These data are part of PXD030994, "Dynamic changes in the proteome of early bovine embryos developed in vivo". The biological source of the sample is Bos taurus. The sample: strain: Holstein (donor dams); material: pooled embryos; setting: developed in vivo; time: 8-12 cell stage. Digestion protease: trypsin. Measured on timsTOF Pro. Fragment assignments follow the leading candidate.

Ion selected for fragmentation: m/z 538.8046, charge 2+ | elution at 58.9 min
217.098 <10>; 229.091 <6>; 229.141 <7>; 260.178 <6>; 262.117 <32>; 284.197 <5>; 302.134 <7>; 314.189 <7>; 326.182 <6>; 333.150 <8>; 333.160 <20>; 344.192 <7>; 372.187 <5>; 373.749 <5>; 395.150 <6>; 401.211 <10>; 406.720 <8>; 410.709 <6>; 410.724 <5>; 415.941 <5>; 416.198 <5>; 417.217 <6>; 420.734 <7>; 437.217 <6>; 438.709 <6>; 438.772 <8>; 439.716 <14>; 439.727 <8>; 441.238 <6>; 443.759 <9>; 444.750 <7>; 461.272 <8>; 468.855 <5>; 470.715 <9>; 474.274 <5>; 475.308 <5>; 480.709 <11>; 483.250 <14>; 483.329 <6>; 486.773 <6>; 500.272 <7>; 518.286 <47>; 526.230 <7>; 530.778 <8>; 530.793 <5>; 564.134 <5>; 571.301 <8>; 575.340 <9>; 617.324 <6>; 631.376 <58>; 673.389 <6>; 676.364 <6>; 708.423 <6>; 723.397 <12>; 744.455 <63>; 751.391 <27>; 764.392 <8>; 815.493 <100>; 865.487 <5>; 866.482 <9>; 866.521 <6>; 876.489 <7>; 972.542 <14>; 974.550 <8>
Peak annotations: y5 = 461.272 | y6 = 518.286 | y7 = 631.376 | y8 = 744.455 | y9 = 815.493 | b2 = 262.117 | b3 = 333.160 | y4-H2O = 344.192 | y6-H2O = 500.272 | internal LLG = 284.197
Top hit: NFALLGVGTGK, probability 99%
Modifications: none
Molecular formula: C49H81N13O14
Calculated mass: 1075.6026 Da
Backbone bonds with an ion: 5 of 10
Protein: Ubiquitin-like modifier-activating enzyme 6 (UBA6, A4FV03)
Measured neutral mass: 1075.595 Da
Residues the ladder does not order: N1-F2, V7-K11